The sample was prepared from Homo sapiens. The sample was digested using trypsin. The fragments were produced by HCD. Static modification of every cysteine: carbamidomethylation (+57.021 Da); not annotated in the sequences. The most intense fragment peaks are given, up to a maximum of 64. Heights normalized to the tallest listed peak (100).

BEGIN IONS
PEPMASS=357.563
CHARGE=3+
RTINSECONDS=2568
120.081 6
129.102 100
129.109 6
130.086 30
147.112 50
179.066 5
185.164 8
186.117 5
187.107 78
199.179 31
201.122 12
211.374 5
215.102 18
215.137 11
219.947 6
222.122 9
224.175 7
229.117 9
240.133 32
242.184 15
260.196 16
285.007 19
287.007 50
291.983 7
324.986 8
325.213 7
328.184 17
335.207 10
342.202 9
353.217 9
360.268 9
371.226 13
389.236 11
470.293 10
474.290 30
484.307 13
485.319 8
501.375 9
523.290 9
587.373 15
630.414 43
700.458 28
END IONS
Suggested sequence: Q[Deamidated]LKLIDVLK
Assignment confidence: 99%
Molecular formula: C50H91N11O14
Calculated monoisotopic mass: 1069.6747 Da
From protein: Testis-expressed protein 9 (TEX9, Q8N6V9)
Residues: 355-363
Species: Homo sapiens
Order not fixed by the main ion series: Q1-K3, D6-V7
Explained peaks:
129.102: y1-H2O
130.086: y1-NH3
147.112: y1
186.117: b3++
215.137: a2
242.184: y2-H2O
260.196: y2
328.184: IDV internal
342.202: LID internal
353.217: b3-H2O
371.226: b3
470.293: KLID internal
474.290: y4
484.307: b4
587.373: y5
700.458: y6